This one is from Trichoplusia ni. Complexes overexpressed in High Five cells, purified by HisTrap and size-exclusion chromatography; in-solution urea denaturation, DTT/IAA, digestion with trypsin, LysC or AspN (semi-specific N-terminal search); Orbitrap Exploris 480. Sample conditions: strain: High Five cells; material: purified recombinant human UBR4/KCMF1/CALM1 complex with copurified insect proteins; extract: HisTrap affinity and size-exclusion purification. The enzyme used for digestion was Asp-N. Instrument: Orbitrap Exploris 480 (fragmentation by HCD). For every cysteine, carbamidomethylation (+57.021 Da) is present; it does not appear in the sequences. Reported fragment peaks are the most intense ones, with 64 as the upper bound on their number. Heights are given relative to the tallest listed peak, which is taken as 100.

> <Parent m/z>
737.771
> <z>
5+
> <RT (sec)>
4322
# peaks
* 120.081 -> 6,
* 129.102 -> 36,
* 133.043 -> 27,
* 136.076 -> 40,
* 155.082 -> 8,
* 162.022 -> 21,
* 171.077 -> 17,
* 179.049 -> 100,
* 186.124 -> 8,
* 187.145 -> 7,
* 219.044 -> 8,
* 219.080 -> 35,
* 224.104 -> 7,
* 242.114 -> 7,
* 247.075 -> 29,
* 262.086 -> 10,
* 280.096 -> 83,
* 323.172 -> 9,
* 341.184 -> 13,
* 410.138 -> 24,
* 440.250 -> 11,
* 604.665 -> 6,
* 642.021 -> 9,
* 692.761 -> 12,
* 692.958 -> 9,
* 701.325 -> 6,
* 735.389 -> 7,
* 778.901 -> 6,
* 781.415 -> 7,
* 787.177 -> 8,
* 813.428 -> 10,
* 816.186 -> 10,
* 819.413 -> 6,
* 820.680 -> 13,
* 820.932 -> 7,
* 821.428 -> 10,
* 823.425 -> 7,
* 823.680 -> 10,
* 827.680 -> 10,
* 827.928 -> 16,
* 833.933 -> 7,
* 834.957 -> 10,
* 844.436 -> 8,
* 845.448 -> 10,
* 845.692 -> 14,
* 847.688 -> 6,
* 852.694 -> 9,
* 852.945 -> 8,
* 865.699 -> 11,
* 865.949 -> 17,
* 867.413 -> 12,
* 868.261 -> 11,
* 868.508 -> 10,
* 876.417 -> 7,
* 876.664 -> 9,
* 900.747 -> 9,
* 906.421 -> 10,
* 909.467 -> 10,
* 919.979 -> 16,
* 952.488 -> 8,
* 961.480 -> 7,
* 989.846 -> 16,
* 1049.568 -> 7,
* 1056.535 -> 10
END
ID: DMYMGKTTKLQLSKNVICGPCKGIGGKPGSVVTC
Assignment confidence: 0.90
PTMs: only the fixed ones
Molecular formula: C156H266N44O48S5
Matched intensity: 50%
Backbone bonds with an ion: 9 of 33
Source protein: DnaJ homolog subfamily A member 2-like (LOC113501015, A0A7E5WAV9)
Protein's organism: Trichoplusia ni
Neutral mass: 3683.819 Da
Specificity: one end was not made by the enzyme
Residues whose order the peaks leave open: D1-M2, M4-K14, N15-V16, G19-I24, G25-V32
Identified fragments: imm(C(cam)) (133.043) | imm(Y) (136.076) | int GP (155.082) | y_1 (179.049) | int GK (186.124) | a_2 (219.080) | int PGS-H2O (224.104) | int PGS (242.114) | b_2 (247.075) | y_2-H2O (262.086) | y_2 (280.096) | int PGSV (341.184) | b_3 (410.138) | int PGSVV (440.250) | y_7-H2O (701.325) | b_14²⁺ (813.428) | y_17²⁺ (867.413) | b_16²⁺ (919.979) | y_10 (961.480) | b_18²⁺ (1056.535)